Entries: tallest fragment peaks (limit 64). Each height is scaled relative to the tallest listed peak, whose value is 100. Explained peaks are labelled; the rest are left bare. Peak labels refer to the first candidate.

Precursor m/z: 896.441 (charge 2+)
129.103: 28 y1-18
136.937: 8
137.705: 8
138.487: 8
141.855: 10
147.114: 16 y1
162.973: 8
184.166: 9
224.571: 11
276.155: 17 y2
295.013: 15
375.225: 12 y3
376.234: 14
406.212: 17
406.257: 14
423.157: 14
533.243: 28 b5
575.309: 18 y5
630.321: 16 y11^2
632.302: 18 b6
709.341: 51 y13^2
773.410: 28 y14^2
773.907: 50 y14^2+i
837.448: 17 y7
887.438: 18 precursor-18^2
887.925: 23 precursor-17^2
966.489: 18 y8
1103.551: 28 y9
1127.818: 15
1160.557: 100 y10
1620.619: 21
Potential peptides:
  MDKSAVGHEYVAEVEK (99%)
PTMs: none
Chemical formula: C77H122N20O27S
Calculated monoisotopic mass: 1790.8509 Da
Explained intensity: 74%
Protein's organism: Homo sapiens
Stretches of unproven order: M1-D2, S4-A5, Y10-V11, A12-E13

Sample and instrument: The sample comes from Homo sapiens. Digestion protease: trypsin. Fragmented using HCD.